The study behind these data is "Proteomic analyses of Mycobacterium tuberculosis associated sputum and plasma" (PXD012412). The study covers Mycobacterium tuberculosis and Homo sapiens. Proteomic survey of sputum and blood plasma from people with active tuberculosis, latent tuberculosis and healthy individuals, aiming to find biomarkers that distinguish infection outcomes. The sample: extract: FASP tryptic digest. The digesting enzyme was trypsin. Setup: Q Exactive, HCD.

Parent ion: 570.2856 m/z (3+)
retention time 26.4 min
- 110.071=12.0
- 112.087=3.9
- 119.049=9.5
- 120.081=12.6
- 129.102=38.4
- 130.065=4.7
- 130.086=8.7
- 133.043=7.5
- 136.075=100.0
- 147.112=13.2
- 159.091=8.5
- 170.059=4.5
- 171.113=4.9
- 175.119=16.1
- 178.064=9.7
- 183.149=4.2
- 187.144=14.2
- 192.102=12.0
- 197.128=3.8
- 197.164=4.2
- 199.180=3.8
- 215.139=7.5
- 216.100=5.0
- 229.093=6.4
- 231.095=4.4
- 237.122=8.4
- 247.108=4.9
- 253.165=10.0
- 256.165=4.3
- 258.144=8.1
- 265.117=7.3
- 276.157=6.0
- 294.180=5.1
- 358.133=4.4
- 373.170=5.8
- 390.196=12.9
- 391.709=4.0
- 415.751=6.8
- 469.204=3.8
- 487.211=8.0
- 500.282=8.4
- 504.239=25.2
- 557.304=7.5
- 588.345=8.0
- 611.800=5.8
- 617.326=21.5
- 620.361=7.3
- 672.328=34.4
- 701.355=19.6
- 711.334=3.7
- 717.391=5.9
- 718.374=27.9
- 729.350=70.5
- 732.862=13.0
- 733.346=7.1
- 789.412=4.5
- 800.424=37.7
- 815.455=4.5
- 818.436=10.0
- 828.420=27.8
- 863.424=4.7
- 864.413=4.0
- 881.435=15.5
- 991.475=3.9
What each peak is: 147.112 y1 +K; 276.157 y2 +E; 390.196 y3 +N; 504.239 y4 +N; 617.326 y5 +L; 718.374 y6 +T; 881.435 y7 +Y; 500.282 b4; 557.304 b5 +G; 672.328 b6 +D; 729.350 b7 +G; 828.420 b8 +V; 991.475 b9 +Y; 129.102 y1-H2O; 130.086 y1-NH3; 258.144 y2-H2O; 373.170 y3-NH3; 487.211 y4-NH3; 701.355 y6-NH3; 863.424 y7-H2O; 864.413 y7-NH3; 253.165 b2-NH3; 711.334 b7-H2O; 800.424 a8; 187.144 internal TL-CO; 197.128 internal TL-H2O; 215.139 internal TL; 229.093 internal NN; 231.095 internal TE; 237.122 internal YT-CO; 247.108 internal YT-H2O; 265.117 internal YT; 358.133 internal NNE; 112.087 R-NH3 immonium; 136.075 Y immonium
Rank 1: LRTEGDGVYTLNNEK
Conf.: confident, 99%
Modifications: none
Error: -4.6 ppm
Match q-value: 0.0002
Neutral mass: 1707.835 Da